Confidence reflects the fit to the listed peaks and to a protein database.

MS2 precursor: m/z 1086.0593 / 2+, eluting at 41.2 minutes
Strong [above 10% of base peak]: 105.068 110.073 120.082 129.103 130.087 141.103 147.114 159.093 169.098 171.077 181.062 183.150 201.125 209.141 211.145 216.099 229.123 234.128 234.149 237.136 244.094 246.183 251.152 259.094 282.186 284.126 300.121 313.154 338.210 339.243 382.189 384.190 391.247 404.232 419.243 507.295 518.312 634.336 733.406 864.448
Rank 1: SQPALHVMNTVEEVENFVK
Chance of being right: 0.99
Mods: none | Molecular formula: C95H151N25O31S | Calculated monoisotopic mass: 2170.0729 Da | Matched intensity: 49% | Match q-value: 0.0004 | Residues whose order the peaks leave open: S1-Q2, L5-H6, N9-E15, N16-F17
Ions assigned: H immonium = 110.07 | F immonium = 120.08 | y1-18 = 129.10 | y1-17 = 130.09 | y1 = 147.11 | b2 = 216.10 | y2 = 246.18 | b3 = 313.15 | b4 = 384.19 | internal PALH = 419.24 | y4 = 507.30 | internal PALHV = 518.31 | b6 = 634.34 | b7 = 733.41 | b8 = 864.45

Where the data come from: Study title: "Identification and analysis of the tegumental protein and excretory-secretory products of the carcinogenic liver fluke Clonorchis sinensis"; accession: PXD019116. Species in the dataset: Rattus norvegicus and Clonorchis sinensis. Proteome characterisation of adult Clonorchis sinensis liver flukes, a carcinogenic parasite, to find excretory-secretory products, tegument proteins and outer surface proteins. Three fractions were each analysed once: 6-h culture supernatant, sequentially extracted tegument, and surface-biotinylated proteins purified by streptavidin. Protease: trypsin. The instrument in this experiment was LTQ Orbitrap Elite.